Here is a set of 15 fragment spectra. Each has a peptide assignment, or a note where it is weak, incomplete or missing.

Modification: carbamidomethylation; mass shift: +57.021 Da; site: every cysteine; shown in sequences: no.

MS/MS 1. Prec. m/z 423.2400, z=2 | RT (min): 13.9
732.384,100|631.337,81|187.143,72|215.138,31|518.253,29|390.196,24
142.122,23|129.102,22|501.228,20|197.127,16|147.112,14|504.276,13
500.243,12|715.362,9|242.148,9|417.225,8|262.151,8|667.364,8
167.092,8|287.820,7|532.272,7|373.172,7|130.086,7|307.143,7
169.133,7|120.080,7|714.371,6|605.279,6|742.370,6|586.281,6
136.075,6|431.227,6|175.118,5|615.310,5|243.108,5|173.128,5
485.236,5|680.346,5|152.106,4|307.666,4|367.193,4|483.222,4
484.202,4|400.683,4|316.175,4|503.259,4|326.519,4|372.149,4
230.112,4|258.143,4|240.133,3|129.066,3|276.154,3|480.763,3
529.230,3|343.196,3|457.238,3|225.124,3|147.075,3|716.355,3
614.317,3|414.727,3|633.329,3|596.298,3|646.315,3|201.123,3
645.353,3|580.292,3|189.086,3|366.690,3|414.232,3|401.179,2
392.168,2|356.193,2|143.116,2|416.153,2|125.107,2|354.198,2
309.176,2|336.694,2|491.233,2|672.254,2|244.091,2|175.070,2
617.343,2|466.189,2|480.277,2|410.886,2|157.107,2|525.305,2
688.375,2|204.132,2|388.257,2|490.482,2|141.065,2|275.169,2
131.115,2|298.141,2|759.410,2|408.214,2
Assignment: ITIQNEK (95%)
Calculated mass: 844.4654 Da
Explained intensity: 63%
Protein's organism: Caenorhabditis elegans
Explained peaks: y1-H2O = 129.102; y1-NH3 = 130.086; y1 = 147.112; a2 = 187.143; b2-H2O = 197.127; b2 = 215.138; int(IQ) = 242.148; int(QN) = 243.108; int(NE) = 244.091; y2-H2O = 258.143; y2 = 276.154; y5++ = 316.175; int(TIQ) = 343.196; int(IQN) = 356.193; int(QNE) = 372.149; y3-NH3 = 373.172; y3 = 390.196; prec-H2O++ = 414.232; prec-NH3++ = 414.727; int(TIQN) = 457.238; int(IQNE) = 485.236; y4-H2O = 500.243; y4-NH3 = 501.228; y4 = 518.253; y5 = 631.337; y6-H2O = 714.371; y6-NH3 = 715.362; y6 = 732.384

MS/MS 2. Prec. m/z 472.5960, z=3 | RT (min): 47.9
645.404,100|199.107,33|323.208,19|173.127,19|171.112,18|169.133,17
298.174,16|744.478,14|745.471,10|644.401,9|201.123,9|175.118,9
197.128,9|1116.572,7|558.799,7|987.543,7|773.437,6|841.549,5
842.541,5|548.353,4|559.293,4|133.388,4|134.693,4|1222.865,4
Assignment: VTVEDVEDILKR (95%)
Calculated mass: 1414.7668 Da
Explained intensity: 21%
Protein's organism: Caenorhabditis elegans
Explained peaks: a2 = 173.127; y1 = 175.118; b2 = 201.123; y9++ = 558.799; y5 = 644.401; y6 = 773.437; y8 = 987.543; y9 = 1116.572

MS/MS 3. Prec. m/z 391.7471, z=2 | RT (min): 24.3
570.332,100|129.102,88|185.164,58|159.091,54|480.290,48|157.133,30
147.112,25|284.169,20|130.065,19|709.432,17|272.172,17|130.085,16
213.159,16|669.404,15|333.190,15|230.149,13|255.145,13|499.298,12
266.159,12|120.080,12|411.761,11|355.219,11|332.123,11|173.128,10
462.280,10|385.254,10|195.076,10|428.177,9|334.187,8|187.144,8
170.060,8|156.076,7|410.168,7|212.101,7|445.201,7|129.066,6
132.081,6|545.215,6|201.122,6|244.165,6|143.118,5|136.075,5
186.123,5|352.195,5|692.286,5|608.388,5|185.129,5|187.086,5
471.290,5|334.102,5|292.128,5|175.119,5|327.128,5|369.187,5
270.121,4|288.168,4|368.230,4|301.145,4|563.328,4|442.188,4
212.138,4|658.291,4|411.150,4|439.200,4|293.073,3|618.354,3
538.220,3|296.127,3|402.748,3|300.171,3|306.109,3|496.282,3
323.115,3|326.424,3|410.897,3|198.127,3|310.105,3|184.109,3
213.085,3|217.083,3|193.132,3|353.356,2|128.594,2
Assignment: LVALNPR (85%)
Calculated mass: 781.4810 Da
Explained intensity: 26%
Protein's organism: Caenorhabditis elegans
Explained peaks: y1 = 175.119; a2 = 185.164; b2 = 213.159; y2-NH3 = 255.145; y2 = 272.172; y3-NH3 = 369.187; y4 = 499.298; y5 = 570.332; y6 = 669.404

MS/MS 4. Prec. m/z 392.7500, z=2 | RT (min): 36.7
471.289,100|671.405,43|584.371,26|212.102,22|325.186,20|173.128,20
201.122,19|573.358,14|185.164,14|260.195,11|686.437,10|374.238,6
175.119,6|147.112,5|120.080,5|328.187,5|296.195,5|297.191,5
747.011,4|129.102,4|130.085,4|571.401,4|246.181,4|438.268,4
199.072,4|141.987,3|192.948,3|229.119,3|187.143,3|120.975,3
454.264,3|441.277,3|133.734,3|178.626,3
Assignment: LSIPNIK (95%)
Calculated mass: 783.4854 Da
Explained intensity: 75%
Explained peaks: y1-H2O = 129.102; y1-NH3 = 130.085; y1 = 147.112; a2 = 173.128; b2 = 201.122; int(PN) = 212.102; y2 = 260.195; b3-H2O = 296.195; int(IPN) = 325.186; y3 = 374.238; int(IPNI) = 438.268; y4-NH3 = 454.264; y4 = 471.289; y5 = 584.371; y6 = 671.405

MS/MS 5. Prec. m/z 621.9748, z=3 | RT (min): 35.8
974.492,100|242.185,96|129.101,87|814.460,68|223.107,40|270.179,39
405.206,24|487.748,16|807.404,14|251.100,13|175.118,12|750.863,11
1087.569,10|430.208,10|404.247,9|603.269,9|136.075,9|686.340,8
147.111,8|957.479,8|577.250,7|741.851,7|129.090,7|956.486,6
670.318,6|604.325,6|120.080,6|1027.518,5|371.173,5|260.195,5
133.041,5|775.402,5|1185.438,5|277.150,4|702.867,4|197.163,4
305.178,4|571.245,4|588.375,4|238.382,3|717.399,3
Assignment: SYIESEKEYM(+15.99)QSLLK (90%)
Calculated mass: 1862.8972 Da
Explained intensity: 45%
Protein's organism: Caenorhabditis elegans
Explained peaks: y1-H2O = 129.101; imm. Y = 136.075; y1 = 147.111; a2 = 223.107; y2-H2O = 242.185; b2 = 251.100; y2 = 260.195; y5 = 588.375; y11++ = 686.340; y6-H2O = 717.399; y12-H2O++ = 741.851; y12++ = 750.863; y13-CH4SO++ = 775.402; y13++ = 807.404; y8 = 1027.518

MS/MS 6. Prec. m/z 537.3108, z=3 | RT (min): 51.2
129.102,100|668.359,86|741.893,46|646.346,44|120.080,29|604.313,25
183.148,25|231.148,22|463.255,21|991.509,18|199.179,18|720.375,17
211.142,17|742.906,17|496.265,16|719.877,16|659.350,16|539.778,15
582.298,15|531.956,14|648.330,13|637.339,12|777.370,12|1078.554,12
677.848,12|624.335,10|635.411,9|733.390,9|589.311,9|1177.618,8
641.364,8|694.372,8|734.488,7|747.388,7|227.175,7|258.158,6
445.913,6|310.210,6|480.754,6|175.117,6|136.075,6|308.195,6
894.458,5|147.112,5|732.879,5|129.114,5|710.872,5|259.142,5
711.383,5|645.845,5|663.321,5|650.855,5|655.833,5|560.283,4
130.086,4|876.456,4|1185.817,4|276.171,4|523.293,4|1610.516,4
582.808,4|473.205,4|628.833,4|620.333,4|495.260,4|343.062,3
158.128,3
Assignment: LPPITLVVGGTAADASK (80%)
Explained peaks: y1-H2O = 129.102; y1-NH3 = 130.086; y1 = 147.112; a2 = 183.148; b2 = 211.142; b3 = 308.195; b6 = 635.411; y7 = 663.321; b7 = 734.488; y9 = 777.370; y10 = 876.456

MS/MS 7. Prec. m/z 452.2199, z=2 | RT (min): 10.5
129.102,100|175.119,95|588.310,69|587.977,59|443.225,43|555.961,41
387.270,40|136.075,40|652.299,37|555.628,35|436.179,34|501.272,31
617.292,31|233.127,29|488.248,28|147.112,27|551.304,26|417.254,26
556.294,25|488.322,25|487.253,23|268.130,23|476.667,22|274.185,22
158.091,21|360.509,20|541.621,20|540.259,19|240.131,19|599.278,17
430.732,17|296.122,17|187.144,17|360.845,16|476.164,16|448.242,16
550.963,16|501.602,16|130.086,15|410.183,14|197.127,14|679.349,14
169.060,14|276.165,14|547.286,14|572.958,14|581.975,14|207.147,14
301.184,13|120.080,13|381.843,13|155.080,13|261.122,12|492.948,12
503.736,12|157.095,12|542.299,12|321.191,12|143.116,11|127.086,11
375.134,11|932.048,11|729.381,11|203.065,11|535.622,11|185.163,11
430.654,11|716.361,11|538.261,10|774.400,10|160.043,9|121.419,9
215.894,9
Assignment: none found

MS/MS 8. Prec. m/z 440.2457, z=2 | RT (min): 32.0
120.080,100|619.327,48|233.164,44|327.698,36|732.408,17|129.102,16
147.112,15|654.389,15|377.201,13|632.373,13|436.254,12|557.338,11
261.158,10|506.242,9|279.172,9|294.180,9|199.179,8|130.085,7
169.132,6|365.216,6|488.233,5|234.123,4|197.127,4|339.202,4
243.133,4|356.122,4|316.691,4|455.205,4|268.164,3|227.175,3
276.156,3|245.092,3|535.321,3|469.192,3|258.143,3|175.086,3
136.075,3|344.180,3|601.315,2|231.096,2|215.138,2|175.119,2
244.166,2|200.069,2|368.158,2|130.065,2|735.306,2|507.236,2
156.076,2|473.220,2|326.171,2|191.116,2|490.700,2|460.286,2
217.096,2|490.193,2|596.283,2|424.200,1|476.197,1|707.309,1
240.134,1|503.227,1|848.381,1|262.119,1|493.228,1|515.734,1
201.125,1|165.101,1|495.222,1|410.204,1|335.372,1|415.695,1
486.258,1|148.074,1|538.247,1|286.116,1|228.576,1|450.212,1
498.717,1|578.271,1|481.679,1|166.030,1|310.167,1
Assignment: FLLETEK (98%)
Calculated mass: 878.4749 Da
Explained intensity: 60%
Explained peaks: imm. F = 120.080; y1-H2O = 129.102; y1-NH3 = 130.085; y1 = 147.112; int(LL-CO) = 199.179; int(LE-CO) = 215.138; int(LL) = 227.175; int(ET) = 231.096; a2 = 233.164; int(LE) = 243.133; y2-H2O = 258.143; b2 = 261.158; y2 = 276.156; y5++ = 310.167; int(LET-H2O) = 326.171; int(LET) = 344.180; y3 = 377.201; int(LETE) = 473.220; y4-H2O = 488.233; y4 = 506.242; y5-H2O = 601.315; y5 = 619.327; y6 = 732.408

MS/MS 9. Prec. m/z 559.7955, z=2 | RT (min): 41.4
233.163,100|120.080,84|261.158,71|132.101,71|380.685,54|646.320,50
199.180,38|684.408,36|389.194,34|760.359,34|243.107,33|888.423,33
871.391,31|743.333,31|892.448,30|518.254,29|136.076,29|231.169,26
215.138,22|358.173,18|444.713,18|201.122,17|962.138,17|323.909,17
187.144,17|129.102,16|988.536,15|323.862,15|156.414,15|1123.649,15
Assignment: no reliable match

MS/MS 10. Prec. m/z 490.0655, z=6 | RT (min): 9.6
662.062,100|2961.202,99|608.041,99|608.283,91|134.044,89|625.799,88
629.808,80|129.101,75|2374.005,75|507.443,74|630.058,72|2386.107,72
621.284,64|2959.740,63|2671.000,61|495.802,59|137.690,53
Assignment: no confident match

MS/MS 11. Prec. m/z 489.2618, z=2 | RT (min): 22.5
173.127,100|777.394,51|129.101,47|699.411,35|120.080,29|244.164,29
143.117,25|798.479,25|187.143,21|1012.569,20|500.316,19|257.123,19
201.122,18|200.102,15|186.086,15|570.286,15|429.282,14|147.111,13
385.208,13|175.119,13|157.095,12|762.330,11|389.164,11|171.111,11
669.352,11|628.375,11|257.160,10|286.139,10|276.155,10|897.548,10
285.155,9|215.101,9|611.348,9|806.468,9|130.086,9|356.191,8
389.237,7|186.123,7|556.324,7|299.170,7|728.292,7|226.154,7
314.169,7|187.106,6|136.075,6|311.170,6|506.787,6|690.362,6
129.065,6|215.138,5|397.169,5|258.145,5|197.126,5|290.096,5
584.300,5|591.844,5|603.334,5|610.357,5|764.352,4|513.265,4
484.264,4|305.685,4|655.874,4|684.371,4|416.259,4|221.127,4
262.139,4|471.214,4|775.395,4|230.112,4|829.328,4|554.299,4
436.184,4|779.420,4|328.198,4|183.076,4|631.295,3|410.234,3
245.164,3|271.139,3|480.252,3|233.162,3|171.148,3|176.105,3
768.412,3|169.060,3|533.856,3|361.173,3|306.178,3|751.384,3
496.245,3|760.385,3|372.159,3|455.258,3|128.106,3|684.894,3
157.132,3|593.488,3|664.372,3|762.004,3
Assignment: SLSSDVIEK (90%)
Calculated mass: 976.5077 Da
Explained intensity: 30%
Protein's organism: Caenorhabditis elegans
Explained peaks: y1-H2O = 129.101; y1-NH3 = 130.086; y1 = 147.111; a2 = 173.127; b2 = 201.122; y2-H2O = 258.145; y2 = 276.155; int(SSD) = 290.096; int(SSDV) = 389.164; y3 = 389.237; prec-H2O++ = 480.252; y5 = 603.334; y6 = 690.362; y7 = 777.394

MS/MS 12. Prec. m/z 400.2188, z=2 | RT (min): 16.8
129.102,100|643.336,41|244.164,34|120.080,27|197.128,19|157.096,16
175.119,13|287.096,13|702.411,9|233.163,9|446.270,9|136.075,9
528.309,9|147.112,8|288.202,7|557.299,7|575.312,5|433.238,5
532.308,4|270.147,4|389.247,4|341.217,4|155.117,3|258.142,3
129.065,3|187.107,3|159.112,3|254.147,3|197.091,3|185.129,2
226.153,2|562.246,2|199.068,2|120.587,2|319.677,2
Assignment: GVDGNLPK (65%)
Explained peaks: a2 = 129.102; y1 = 147.112; b2 = 157.096; y2-H2O = 226.153; y2 = 244.164; int(DGN) = 287.096; y5 = 528.309; y6 = 643.336

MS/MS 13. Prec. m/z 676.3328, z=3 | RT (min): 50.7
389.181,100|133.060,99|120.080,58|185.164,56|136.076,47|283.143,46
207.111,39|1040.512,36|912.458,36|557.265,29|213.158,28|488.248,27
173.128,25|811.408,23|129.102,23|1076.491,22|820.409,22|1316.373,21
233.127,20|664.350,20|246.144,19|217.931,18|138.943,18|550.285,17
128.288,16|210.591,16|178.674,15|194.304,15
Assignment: unknown

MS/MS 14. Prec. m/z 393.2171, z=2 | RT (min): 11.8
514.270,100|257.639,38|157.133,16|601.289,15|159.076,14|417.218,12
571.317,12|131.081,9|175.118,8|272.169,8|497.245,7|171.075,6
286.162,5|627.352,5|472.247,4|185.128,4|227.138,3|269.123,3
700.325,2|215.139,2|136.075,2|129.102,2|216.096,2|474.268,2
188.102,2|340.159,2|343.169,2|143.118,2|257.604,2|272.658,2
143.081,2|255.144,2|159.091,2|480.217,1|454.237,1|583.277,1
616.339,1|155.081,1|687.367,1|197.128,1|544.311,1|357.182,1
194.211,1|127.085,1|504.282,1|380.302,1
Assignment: SAIPGNAR (75%)
Explained peaks: int(PG-CO) = 127.085; a2 = 131.081; int(PG) = 155.081; int(AI-CO) = 157.133; b2 = 159.076; y1 = 175.118; int(AI) = 185.128; y5++ = 257.639; int(PGN) = 269.123; int(PGNA) = 340.159; y3-NH3 = 343.169; y4 = 417.218; y5-NH3 = 497.245; y5 = 514.270; y6 = 627.352

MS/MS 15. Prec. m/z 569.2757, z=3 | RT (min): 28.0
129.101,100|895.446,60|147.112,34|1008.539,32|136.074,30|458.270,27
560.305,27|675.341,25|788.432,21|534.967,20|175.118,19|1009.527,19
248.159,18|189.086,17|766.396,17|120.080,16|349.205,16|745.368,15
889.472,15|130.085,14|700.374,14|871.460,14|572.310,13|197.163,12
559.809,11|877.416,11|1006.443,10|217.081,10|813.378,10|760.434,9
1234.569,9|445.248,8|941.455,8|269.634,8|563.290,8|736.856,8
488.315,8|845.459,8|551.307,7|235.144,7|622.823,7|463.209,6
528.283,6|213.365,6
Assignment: SEEDRFLEQNPSVR (90%)
Calculated mass: 1704.8067 Da
Explained intensity: 21%
Protein's organism: Caenorhabditis elegans
Explained peaks: imm. F = 120.080; y1 = 175.118; a2 = 189.086; b2 = 217.081; y4 = 458.270; y5 = 572.310; y6 = 700.374; y12-NH3++ = 736.856; y12++ = 745.368; b7 = 877.416; b8 = 1006.443

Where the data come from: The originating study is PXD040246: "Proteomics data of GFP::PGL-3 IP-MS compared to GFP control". In terms of species, the sample is from Caenorhabditis elegans. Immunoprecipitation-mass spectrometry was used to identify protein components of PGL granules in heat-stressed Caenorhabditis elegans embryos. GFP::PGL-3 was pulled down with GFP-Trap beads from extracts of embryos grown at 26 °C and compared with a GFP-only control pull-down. Embryo extracts incubated with GFP-Trap beads, washed, boiled in SDS buffer, SDS-PAGE and in-gel digestion; nanoLC (C18, 73-min gradient) on Orbitrap Exploris 480 with FAIMS Pro (CV -45/-65), DDA, label-free quantification. Experimental condition: material: embryos; treatment: heat stress (26 °C); extract: GFP-Trap immunoprecipitation. Digestion: trypsin. Fragmentation by HCD; spectra measured on Orbitrap Exploris 480.